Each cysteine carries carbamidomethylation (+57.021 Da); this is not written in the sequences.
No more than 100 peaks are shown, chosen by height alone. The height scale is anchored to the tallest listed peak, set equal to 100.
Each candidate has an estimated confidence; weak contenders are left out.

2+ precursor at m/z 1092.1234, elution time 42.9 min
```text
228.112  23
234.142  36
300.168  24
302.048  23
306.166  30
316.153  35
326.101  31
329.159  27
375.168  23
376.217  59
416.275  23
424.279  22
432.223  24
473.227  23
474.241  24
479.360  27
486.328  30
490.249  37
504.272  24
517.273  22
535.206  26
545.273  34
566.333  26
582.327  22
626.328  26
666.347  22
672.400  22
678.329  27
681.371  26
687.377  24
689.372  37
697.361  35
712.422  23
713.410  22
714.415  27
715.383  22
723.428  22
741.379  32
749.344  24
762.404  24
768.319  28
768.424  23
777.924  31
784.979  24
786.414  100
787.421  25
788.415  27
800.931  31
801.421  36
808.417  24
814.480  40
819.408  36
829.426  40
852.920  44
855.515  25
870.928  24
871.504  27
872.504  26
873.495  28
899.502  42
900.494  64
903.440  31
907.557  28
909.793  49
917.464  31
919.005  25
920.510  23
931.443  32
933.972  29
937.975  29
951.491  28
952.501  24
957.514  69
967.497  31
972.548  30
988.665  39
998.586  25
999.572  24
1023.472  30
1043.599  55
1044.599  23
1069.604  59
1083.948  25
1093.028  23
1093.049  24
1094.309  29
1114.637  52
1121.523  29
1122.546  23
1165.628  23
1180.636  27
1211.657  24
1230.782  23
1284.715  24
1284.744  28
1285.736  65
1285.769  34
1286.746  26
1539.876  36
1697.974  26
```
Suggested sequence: STWLGVAALGLAAVALGTVAWR, 99%
Monoisotopic mass: 2182.2263 Da; Share of listed intensity explained: 21%; Backbone bonds with an ion: 9 of 21; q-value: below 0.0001
Peak labels: 375.168 b3, 517.273 a5, 545.273 b5, 626.328 b6-H2O, 689.372 y6, 697.361 b7-H2O, 715.383 b7, 786.414 b8, 787.421 b8 iso1, 871.504 a9, 872.504 a9 iso1, 873.495 y8, 899.502 b9, 1043.599 y10, 1044.599 y10 iso1, 1069.604 b11, 1114.637 y11, 1284.744 y13

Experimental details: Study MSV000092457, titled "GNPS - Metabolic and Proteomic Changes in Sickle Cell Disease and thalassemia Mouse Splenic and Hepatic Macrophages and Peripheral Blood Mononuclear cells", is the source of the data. The biological material was derived from Mus musculus. The study asks how macrophage metabolism and proteome are reprogrammed in two mouse models of beta-globin disorders: Berkeley sickle cell mice (Berk-ss) and beta-thalassemia mice (Hbbth3/+). Both are compared with background C57BL6/J mice. Spleen macrophages, liver macrophages and peripheral blood mononuclear cells were profiled by metabolomics and proteomics. Experimental condition: material: spleen macrophages; health: beta-thalassemia; genotype: Hbbth3/+ (heterozygous beta1/beta2 globin deletion). Enzyme used for proteolysis: trypsin. Run on timsTOF Pro 2.